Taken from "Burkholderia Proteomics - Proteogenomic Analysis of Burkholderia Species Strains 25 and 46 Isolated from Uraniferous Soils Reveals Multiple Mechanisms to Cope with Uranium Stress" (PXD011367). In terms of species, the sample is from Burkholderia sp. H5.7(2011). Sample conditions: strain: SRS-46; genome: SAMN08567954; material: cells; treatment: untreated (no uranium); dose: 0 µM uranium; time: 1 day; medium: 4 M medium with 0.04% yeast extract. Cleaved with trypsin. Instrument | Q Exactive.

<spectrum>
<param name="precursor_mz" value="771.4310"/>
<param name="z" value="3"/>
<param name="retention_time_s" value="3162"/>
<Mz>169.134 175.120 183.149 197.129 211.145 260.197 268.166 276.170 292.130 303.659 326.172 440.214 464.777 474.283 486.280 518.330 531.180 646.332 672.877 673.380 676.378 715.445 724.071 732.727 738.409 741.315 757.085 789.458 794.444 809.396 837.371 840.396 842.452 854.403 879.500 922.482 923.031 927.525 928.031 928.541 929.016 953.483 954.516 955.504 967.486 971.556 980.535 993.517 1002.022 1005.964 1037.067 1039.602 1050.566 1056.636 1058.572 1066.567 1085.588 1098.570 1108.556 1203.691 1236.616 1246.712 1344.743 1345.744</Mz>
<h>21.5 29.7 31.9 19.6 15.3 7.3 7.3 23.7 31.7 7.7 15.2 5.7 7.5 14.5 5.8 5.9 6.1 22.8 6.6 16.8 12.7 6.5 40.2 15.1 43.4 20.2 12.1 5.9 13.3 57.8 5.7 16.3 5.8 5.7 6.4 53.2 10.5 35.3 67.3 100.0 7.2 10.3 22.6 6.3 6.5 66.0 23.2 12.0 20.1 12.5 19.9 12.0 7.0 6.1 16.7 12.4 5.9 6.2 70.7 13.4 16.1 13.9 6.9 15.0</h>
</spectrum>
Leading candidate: VPLDNWDILFKPENISK(+43.01)LK - about even; else VPLDNWDILFKPENLSK(+43.01)LK - about even
Mass alone cannot separate the I and L versions.
Fragment annotation (first sequence): 169.134 (a2+), 197.129 (b2+), 260.197 (y2+), 326.172 (int. PLD), 440.214 (int. PLDN), 486.280 (y8++), 518.330 (y4+), 531.180 (int. DNWD), 738.409 (y18+++), 794.444 (y13++), 840.396 (b7+), 953.483 (b8+), 954.516 (y8-NH3+), 971.556 (y8+), 993.517 (y16-NH3++), 1002.022 (y16++), 1058.572 (y17++), 1066.567 (b9+), 1098.570 (y18-NH3++), 1246.712 (y10+)